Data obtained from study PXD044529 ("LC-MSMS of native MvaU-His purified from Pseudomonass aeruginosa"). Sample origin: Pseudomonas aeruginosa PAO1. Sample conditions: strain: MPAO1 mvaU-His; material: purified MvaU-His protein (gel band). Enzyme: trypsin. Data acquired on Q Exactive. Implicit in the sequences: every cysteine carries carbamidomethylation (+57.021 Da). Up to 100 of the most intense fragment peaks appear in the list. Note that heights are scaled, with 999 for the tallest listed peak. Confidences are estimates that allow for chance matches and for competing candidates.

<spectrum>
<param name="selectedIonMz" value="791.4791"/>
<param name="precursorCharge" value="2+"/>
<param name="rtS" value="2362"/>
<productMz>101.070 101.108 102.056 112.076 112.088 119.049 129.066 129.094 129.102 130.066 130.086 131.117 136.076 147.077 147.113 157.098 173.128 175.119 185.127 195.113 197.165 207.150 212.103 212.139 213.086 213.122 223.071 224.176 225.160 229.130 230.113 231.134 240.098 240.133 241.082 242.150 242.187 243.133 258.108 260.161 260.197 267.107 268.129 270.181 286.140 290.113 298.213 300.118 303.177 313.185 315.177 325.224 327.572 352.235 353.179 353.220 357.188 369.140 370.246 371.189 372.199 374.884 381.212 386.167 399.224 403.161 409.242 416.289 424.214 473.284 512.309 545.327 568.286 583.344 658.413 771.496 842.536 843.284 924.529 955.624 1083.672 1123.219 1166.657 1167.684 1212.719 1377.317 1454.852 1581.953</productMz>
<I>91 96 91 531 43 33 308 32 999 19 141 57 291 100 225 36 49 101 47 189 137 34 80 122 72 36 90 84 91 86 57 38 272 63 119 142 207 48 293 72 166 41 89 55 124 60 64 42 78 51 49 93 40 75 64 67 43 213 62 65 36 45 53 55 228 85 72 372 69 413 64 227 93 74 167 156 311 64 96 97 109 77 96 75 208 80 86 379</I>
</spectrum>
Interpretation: KLQEQLALLEK[+27.9949]LK
Estimated confidence: 90%
Also possible: n/a
PTMs: formylation on K11
Monoisotopic mass: 1580.9501 Da
Error: -4.1 ppm
Share of listed intensity explained: 45%
Bonds covered: 11 of 12
Species: Pseudomonas aeruginosa
Ions assigned: 129.10 (y1-H2O); 1581.95 (precursor); 416.29 (y3); 842.54 (y7); 399.22 (int. LEK[+27.9949]); 545.33 (y4); 147.11 (y1); 1212.72 (y10); 242.19 (b2); 658.41 (y5); 260.20 (y2); 771.50 (y6); 130.09 (y1-NH3); 1083.67 (y9); 955.62 (y8); 101.11 (a1); 102.06 (Imm-E); 225.16 (b2-NH3); 101.07 (Imm-Q); 224.18 (b2-H2O); 352.24 (b3-H2O); 353.22 (b3-NH3); 512.31 (int. LLEK[+27.9949]); 298.21 (int. LAL); 370.25 (b3); 386.17 (int. QEQ); 381.21 (int. LEK[+27.9949]-H2O); 313.19 (int. QLA)